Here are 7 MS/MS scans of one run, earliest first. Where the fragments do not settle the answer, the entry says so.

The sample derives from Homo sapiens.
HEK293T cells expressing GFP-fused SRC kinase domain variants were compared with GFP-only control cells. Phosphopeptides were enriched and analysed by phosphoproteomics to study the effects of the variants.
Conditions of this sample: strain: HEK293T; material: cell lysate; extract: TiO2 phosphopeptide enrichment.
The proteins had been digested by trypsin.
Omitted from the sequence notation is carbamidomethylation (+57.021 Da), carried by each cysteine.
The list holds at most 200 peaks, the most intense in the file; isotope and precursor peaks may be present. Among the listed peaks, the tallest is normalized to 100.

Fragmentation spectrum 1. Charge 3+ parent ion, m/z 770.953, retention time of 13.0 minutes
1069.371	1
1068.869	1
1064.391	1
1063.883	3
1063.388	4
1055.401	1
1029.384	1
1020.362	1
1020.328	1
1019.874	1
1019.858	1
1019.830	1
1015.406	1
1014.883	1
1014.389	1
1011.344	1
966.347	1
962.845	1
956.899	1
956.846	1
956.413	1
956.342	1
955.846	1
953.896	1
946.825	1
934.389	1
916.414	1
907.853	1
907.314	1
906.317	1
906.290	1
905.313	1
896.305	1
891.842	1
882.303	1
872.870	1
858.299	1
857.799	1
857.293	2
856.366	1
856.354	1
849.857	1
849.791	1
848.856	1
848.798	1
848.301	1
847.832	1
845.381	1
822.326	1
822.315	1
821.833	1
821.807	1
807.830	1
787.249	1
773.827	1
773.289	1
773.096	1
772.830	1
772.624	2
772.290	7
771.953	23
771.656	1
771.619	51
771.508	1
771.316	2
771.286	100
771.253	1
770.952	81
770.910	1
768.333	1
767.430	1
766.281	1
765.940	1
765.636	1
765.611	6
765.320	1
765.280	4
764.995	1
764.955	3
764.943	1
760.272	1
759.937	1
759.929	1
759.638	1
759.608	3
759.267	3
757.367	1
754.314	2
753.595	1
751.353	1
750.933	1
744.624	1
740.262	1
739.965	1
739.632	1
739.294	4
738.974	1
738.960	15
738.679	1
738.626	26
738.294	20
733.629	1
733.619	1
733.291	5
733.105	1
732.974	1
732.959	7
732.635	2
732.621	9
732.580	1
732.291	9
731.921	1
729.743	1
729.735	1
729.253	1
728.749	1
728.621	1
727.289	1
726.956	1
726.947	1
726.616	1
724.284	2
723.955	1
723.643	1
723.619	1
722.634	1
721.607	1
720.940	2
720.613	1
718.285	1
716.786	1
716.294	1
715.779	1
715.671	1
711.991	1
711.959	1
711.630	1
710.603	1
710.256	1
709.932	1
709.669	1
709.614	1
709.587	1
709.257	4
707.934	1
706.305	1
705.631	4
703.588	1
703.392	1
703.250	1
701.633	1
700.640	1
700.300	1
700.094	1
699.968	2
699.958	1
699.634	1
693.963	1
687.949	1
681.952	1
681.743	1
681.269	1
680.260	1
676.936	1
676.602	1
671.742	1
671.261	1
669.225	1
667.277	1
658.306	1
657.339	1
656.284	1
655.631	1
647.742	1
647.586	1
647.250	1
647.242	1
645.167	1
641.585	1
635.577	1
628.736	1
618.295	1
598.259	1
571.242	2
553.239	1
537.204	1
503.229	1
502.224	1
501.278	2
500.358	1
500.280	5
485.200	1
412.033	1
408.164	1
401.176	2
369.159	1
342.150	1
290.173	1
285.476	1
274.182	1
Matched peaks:
715.779: y(12)^2
821.833: y(14)^2 +PD
905.313: y(15)^2 +S[+79.9663]
955.846: y(16)^2 +T
401.176: b(3) +ERD
502.224: b(4) +T
669.225: b(5) +S[+79.9663]
772.830: y(14)-98^2
896.305: y(15)-18^2
946.825: y(16)-18^2
485.200: b(4)-17
571.242: b(5)-98
738.294: precursor-98^3
764.955: precursor-18^3
770.952: precursor^3
738.626: precursor-98^3 13C
738.960: precursor-98^3 13C2
739.294: precursor-98^3 13C3
771.286: precursor^3 13C
771.619: precursor^3 13C2
771.953: precursor^3 13C3
956.342: y(16)^2 13C
956.846: y(16)^2 13C2
Proposed peptides:
1. ERDTS[+79.9663]PDKGELVS[+79.9663]DEEEDT [50%]
2. ERDTS[+79.9663]PDKGELVSDEEEDT[+79.9663] [10%]
3. other [40%]

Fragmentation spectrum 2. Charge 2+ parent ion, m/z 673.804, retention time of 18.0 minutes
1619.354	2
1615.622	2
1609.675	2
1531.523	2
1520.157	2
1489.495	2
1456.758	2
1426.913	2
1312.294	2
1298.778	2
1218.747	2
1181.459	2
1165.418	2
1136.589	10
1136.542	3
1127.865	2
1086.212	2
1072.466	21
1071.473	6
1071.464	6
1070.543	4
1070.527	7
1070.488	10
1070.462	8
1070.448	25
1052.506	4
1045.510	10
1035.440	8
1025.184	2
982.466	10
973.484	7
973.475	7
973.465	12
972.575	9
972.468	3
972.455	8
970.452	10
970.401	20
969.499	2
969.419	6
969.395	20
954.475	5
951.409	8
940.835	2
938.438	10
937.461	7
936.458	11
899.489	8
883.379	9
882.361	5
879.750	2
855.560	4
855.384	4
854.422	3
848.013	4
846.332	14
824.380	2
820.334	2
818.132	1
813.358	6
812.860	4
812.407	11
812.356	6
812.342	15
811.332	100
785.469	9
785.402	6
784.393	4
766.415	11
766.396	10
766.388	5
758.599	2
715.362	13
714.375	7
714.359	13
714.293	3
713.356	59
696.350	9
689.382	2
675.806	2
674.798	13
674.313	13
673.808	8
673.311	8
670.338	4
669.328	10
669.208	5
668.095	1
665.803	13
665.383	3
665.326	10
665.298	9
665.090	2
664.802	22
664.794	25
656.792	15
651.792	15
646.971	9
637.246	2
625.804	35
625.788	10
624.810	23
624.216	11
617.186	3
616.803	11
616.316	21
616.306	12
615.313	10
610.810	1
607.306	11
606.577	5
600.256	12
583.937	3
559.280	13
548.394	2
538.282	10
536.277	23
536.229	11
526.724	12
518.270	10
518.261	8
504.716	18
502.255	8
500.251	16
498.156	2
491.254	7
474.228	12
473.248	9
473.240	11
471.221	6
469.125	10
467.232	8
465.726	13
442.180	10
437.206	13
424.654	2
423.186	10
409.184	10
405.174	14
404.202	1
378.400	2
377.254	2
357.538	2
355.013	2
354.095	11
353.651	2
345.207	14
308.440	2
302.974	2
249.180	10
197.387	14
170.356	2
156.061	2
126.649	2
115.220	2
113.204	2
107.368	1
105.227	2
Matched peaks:
714.293: y(6)
811.332: y(7) +P
882.361: y(8) +A
969.395: y(9) +S
1070.448: y(10) +T
536.277: b(5)
502.255: y(5)-98
616.306: y(6)-98
713.356: y(7)-98
784.393: y(8)-98
951.409: y(9)-18
972.468: y(10)-98
526.724: y(10)-18^2
518.261: b(5)-18
615.313: b(6)-18
1045.510: b(10)-98
624.810: precursor-98^2
664.794: precursor-18^2
423.186: int(YTSA)
665.298: precursor-18^2 13C
665.803: precursor-18^2 13C2
714.359: y(7)-98 13C
812.342: y(7) 13C
970.401: y(9) 13C
Proposed peptides:
1. LYTSAPNTS[+79.9663]QGK [70%]
2. LYTSAPNT[+79.9663]SQGK [30%]
From protein: Deoxynucleotidyltransferase terminal-interacting protein 2 (DNTTIP2, Q5QJE6)

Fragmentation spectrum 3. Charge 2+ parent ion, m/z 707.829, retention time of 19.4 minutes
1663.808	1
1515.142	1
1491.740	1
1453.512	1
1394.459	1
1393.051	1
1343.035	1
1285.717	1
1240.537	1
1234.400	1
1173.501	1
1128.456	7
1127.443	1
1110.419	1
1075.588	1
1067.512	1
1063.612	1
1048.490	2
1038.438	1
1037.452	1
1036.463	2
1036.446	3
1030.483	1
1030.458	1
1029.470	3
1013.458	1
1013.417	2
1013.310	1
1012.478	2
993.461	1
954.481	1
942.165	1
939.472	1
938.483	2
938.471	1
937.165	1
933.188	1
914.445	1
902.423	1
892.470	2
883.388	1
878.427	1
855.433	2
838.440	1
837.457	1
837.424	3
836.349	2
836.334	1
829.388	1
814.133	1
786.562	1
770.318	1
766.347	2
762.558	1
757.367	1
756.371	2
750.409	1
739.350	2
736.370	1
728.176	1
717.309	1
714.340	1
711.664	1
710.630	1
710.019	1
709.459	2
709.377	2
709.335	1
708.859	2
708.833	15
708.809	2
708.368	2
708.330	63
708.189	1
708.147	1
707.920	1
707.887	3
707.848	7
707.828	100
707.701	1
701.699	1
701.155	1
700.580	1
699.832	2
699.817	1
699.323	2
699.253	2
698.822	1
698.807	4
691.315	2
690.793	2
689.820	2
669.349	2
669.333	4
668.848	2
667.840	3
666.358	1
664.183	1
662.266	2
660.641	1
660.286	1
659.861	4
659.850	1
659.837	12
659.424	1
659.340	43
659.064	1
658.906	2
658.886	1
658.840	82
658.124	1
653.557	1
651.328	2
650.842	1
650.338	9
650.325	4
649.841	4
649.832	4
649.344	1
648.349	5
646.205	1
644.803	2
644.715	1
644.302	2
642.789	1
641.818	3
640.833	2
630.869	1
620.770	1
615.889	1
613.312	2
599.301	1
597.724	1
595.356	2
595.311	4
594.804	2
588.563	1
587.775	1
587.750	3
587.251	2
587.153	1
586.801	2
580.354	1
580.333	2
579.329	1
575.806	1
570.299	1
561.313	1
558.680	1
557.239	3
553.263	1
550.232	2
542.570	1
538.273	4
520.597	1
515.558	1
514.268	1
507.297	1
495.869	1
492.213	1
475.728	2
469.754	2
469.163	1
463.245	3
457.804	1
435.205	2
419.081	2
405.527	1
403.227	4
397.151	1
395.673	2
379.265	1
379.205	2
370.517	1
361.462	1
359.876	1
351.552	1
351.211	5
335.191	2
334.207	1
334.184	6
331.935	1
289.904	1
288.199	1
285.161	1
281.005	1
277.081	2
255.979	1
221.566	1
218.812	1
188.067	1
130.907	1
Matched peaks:
288.199: y(2) +IR
403.227: y(3) +D
669.333: y(5) +HE
756.371: y(6) +S
855.433: y(7) +V
1036.446: y(8) +T[+79.9663]
1173.501: y(9) +H
587.251: y(9)^2
379.205: b(4)
883.388: b(8)
1127.443: b(10) +ED
1240.537: b(11) +I
620.770: b(11)^2
514.268: y(4)-18
739.350: y(6)-17
837.424: y(7)-18
938.471: y(8)-98
538.273: y(9)-98^2
594.804: y(10)-98^2
561.313: b(6)-98
648.349: b(7)-98
914.445: b(9)-98
1029.470: b(10)-98
351.211: a(4)
658.840: precursor-98^2
698.822: precursor-18^2
699.323: precursor-17^2
707.828: precursor^2
469.163: int(SHED)
587.750: y(9)^2 13C
757.367: y(6) 13C
939.472: y(8)-98 13C
1037.452: y(8) 13C
Proposed peptides:
1. GALHT[+79.9663]VSHEDIR [60%]
2. GALHTVS[+79.9663]HEDIR [35%]
From protein: Liprin-alpha-1 (PPFIA1, Q13136)

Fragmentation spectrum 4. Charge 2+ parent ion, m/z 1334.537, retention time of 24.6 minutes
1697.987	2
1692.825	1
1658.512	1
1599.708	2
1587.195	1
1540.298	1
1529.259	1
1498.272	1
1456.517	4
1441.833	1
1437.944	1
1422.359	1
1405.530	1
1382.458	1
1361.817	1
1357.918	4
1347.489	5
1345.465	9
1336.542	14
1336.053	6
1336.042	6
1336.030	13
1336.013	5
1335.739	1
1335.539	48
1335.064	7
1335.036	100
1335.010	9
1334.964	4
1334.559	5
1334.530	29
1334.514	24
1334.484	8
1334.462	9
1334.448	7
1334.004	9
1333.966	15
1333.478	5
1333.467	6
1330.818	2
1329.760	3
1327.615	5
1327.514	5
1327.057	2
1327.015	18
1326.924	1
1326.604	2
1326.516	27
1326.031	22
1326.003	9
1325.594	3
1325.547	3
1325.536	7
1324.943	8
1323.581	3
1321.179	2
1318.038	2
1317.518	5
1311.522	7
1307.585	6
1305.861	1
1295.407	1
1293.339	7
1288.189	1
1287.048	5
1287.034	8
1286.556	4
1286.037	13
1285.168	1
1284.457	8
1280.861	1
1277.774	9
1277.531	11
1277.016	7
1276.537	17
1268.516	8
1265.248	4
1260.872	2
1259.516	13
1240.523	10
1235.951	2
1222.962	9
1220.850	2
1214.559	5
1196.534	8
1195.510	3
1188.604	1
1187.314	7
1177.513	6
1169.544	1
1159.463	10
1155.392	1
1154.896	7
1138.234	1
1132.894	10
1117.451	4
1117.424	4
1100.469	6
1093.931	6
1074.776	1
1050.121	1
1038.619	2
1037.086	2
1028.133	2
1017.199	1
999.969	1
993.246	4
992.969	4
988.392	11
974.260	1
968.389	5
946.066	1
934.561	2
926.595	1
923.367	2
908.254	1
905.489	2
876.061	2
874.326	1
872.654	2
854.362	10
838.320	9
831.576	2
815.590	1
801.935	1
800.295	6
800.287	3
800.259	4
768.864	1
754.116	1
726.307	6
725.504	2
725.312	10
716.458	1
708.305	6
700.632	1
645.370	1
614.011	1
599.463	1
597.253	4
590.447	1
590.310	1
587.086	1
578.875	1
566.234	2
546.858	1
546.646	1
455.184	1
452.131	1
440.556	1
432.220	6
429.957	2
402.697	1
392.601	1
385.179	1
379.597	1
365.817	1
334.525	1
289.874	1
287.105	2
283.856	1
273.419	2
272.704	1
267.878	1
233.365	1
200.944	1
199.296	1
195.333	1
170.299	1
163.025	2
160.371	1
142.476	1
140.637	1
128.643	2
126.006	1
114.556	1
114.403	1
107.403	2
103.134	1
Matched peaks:
800.287: y(6)
1345.465: y(11)
1093.931: y(18)^2
597.253: b(5)
725.312: b(6) +Q
854.362: b(7) +E
968.389: b(8) +N
1195.510: b(10) +NL
1323.581: b(11) +Q
1456.517: y(12)-17
1177.513: b(10)-18
1325.536: precursor-18^2
1326.031: precursor-17^2
1334.530: precursor^2
Proposed peptides:
1. [-17.0265]-QLQEDQENNLQDNQTSNSS[+79.9663]PCR [75%]
2. [-17.0265]-QLQEDQENNLQDNQTSNS[+79.9663]SPCR [10%]
3. [-17.0265]-QLQEDQENNLQDNQTS[+79.9663]NSSPCR [5%]
4. other [10%]
From protein: PHD finger protein 3 (PHF3, Q92576)

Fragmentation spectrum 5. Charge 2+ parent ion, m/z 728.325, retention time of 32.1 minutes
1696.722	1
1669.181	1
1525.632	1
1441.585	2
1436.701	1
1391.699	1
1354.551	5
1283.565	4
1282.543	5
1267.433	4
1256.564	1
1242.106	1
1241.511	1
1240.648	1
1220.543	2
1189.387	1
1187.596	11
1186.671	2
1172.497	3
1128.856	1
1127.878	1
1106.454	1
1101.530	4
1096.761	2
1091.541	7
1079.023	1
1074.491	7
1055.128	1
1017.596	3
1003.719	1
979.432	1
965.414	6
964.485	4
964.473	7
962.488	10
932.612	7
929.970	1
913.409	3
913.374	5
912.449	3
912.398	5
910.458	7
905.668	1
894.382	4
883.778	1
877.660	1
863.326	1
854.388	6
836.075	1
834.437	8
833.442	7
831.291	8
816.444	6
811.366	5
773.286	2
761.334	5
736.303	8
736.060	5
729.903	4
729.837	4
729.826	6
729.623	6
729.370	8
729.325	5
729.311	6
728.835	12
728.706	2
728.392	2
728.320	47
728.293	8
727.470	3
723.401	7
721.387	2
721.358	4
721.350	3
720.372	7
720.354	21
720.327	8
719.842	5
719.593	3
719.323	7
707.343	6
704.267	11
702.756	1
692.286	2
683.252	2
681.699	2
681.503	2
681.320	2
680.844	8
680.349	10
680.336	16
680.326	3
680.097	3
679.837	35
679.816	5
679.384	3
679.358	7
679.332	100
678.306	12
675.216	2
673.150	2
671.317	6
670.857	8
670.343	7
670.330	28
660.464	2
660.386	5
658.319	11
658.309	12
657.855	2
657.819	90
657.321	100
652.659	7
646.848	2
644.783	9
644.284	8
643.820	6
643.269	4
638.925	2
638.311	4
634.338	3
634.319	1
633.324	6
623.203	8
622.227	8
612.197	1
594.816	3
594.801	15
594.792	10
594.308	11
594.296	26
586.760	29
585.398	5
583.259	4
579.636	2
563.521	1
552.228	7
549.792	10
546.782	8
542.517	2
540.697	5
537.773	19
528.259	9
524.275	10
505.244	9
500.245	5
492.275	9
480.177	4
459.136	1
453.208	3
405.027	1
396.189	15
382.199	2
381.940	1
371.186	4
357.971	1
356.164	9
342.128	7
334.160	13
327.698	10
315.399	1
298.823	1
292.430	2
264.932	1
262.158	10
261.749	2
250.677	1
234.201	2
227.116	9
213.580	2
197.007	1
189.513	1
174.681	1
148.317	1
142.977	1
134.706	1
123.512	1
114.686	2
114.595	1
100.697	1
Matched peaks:
633.324: y(5)
720.354: y(6) +S
833.442: y(7) +L
962.488: y(8) +E
1187.596: y(10) +PQ
594.296: y(10)^2
623.203: b(5)
736.303: b(6) +L
396.189: b(4)-98
638.311: b(6)-98
854.388: b(8)-98
679.332: precursor-98^2
719.323: precursor-18^2
594.792: y(10)^2 13C
594.801: y(10)^2 13C
721.358: y(6) 13C
Proposed peptides:
1. TS[+79.9663]PQELSEELSR [80%]
2. T[+79.9663]SPQELSEELSR [15%]
From protein: E3 ubiquitin-protein ligase NEDD4-like (NEDD4L, Q96PU5)

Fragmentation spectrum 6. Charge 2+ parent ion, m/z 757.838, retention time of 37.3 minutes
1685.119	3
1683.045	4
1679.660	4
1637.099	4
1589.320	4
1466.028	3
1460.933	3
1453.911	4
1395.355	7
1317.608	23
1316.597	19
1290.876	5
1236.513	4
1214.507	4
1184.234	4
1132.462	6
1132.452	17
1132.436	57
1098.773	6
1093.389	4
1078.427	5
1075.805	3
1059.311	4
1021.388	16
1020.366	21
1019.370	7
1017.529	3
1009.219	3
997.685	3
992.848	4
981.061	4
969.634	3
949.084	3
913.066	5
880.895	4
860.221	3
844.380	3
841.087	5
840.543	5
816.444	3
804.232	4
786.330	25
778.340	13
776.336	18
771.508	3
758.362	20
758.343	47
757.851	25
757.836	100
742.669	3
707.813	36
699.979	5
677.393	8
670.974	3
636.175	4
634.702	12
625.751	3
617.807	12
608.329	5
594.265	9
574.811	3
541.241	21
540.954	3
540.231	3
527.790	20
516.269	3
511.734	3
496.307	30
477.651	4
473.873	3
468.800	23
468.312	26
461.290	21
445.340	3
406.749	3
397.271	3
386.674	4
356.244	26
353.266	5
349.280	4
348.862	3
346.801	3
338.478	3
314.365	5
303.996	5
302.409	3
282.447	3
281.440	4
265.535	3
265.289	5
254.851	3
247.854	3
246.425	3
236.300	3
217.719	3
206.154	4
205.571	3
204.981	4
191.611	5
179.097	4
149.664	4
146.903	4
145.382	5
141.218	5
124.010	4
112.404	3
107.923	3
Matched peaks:
776.336: y(6)
1019.370: y(7) +Y[+79.9663]
1132.452: y(8) +L
496.307: b(5)
757.836: precursor^2
758.343: precursor^2 13C
Proposed peptides:
1. TPAILY[+79.9663]TY[+79.9663]SGLR [85%]
2. other [15%]
Molecular formula: C63H101N15O24P2; From protein: Cleavage and polyadenylation specificity factor subunit 7 (CPSF7, Q8N684)

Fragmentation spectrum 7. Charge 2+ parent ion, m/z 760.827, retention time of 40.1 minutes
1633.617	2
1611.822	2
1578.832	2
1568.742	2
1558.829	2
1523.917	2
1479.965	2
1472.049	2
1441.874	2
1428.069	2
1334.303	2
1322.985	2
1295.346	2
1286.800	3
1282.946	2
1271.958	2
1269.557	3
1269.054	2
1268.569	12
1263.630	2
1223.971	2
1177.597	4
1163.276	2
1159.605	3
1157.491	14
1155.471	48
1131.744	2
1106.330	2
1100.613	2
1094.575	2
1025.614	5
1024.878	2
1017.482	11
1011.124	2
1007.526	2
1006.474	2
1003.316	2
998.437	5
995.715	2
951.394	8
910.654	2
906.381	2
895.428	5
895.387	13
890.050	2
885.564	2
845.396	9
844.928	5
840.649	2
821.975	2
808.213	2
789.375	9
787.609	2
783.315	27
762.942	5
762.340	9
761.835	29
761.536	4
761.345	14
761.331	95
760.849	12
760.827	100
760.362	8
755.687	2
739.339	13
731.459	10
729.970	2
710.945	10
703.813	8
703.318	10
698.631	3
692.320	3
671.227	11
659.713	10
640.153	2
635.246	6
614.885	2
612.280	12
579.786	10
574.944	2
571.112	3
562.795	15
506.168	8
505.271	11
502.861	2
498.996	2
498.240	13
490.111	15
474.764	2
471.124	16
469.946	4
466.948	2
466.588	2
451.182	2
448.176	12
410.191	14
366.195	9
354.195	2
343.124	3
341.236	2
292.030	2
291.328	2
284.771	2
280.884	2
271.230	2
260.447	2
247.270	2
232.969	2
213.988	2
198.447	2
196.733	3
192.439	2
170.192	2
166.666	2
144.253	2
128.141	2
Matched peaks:
635.246: y(5)
895.387: y(7) +IF
1155.471: y(9) +ME
1268.569: y(10) +I
703.318: y(11)^2 +H
739.339: b(6)
760.827: precursor^2
761.331: precursor^2 13C
761.835: precursor^2 13C2
762.340: precursor^2 13C3
Proposed peptides:
1. DHIMEIFSTY[+79.9663]GK [95%]
Molecular formula: C65H98N15O23PS; From protein: RNA-binding protein with serine-rich domain 1 (RNPS1, Q15287)